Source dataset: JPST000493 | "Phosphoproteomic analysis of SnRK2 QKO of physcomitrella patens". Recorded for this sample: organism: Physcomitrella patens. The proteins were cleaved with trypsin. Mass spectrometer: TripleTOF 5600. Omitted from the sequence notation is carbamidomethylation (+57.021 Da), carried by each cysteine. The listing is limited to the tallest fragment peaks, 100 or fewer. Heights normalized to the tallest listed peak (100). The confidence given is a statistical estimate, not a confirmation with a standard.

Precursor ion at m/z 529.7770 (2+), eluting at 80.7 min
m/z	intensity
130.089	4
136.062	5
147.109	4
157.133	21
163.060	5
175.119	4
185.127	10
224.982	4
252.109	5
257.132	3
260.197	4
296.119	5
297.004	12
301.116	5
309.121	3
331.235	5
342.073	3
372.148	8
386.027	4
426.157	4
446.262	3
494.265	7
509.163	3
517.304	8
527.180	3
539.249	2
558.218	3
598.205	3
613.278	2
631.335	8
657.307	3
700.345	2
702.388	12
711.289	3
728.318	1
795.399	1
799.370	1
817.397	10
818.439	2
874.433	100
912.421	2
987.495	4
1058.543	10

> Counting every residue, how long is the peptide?
Its length is 11 residues.

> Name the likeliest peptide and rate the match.
#1 ALGDANADAIK (prob. 99%)

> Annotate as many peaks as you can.
a2+ (157.133), b2+ (185.127), y2+ (260.197), DAN internal (301.116), y3+ (331.235), y4+ (446.262), y10++ (494.265), y5+ (517.304), y6+ (631.335), y7+ (702.388), b8-NH3+ (711.289), b8+ (728.318), b9+ (799.370), y8+ (817.397), y9+ (874.433), y10+ (987.495)

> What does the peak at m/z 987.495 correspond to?
At m/z 987.495: y10+, corresponding to the last 10 residues (LGDANADAIK), charge 1+.